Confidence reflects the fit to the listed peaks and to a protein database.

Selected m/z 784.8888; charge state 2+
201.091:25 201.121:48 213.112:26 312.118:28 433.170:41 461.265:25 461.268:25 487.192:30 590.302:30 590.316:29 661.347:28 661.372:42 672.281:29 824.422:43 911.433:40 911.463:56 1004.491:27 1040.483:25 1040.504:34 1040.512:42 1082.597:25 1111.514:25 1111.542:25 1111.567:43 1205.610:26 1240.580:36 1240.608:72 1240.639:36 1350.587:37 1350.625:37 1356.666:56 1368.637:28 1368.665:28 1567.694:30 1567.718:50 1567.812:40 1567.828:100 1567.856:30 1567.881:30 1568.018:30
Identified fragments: y5 at 461.268, y6 at 590.316, y7 at 661.347, y8 at 824.422, y9 at 911.433, y10 at 1040.483, y11 at 1111.514, y12 at 1240.580, y13 at 1368.637, b2 at 201.121, y13-H2O at 1350.625
Proposed peptide: SIQEAESYAESVGAK (confidence 0.99)
Chemical formula: C66H105N17O27 | Calculated monoisotopic mass: 1567.7366 Da | Precursor error: +16.9 ppm | Matched intensity: 25% | Organism: Homo sapiens | Precursor neutral mass: 1567.763 Da | Residues the ladder does not order: S1-I2, S11-K15

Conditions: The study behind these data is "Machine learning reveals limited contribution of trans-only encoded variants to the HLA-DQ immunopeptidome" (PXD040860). Organism: Homo sapiens. Conditions of this sample: run type: fraction series; strain: IHW09075; material: HLA-homozygous B lymphoblastoid cells; medium: RPMI with 15% fetal bovine serum and sodium pyruvate; extract: HLA-DQ-bound peptides (SPVL3 antibody affinity eluate); fraction: RP-HPLC fraction 20. No enzymatic digestion preceded the measurement of these peptides. The experiment used TripleTOF 5600 as its mass spectrometer.